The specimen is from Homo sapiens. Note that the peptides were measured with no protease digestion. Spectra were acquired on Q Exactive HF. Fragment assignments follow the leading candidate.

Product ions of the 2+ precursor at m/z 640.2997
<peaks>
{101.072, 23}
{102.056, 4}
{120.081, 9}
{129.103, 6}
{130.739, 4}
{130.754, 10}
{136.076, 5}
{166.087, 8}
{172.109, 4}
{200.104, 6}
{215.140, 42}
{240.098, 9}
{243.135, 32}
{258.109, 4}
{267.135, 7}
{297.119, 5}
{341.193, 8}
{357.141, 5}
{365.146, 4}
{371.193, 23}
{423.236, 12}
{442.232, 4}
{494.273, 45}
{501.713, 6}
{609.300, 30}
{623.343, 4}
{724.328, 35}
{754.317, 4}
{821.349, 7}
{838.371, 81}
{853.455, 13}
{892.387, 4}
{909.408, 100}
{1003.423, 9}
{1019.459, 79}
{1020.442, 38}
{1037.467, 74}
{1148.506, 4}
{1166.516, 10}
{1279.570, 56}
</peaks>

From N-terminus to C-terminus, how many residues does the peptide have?
The peptide has 11 residues.

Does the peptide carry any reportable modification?
Nope.

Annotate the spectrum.
- y1 +F, 166.087
- y2 +T, 267.135
- y3 +R, 423.236
- y4 +A, 494.273
- y5 +D, 609.300
- y6 +D, 724.328
- y7 +N, 838.371
- y8 +A, 909.408
- y9 +Q, 1037.467
- y10 +E, 1166.516
- b2 +LE, 243.135
- b3 +Q, 371.193
- b4 +A, 442.232
- y7-17, 821.349
- y8-17, 892.387
- y9-18, 1019.459
- y9-17, 1020.442
- y10-18, 1148.506
- a2, 215.140
- internal-QA-28, 172.109
- internal-QA, 200.104
- internal-EQ-18, 240.098
- internal-EQ, 258.109
- Q immonium, 101.072
- E immonium, 102.056
- F immonium, 120.081

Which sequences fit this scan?
LEQANDDARTF
How sure: very strong, 99%

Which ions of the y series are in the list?
y1, y2, y3, y4, y5, y6, y7, y8, y9 and y10.

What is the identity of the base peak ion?
Ion y8 is the peak at m/z 909.408: the last 8 residues (ANDDARTF), charge 1+.

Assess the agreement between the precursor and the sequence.
Theoretical m/z 640.2993; mass error +0.6 ppm.

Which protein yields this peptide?
Trafficking protein particle complex subunit 5 (TRAPPC5, Q8IUR0), residues 105 to 115.